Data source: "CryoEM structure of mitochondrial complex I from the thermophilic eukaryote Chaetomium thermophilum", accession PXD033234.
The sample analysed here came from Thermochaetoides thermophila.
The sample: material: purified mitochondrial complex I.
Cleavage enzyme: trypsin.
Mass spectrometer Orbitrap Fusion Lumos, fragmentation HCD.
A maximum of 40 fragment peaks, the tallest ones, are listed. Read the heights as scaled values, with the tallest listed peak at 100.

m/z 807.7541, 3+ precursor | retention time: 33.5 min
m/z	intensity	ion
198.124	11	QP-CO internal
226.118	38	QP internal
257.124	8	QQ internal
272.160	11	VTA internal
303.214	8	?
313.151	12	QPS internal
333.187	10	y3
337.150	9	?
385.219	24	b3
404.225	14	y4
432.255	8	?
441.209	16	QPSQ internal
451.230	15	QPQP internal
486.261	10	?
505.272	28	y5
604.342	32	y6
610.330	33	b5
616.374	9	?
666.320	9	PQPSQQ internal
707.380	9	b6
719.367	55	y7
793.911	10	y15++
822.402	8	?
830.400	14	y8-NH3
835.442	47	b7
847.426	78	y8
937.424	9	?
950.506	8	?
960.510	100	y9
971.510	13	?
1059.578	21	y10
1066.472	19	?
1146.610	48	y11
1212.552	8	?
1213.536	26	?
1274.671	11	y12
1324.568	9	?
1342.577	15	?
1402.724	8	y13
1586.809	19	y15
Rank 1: KQQPQPQPSQQSVLQDVTAASR
ID confidence: 99%
PTMs: none
Monoisotopic mass: 2420.2408 Da
Error: -0.1 ppm
Explained intensity: 81%
Bond coverage: 15 of 21
Organism: Chaetomium thermophilum
Precursor neutral mass: 2420.240 Da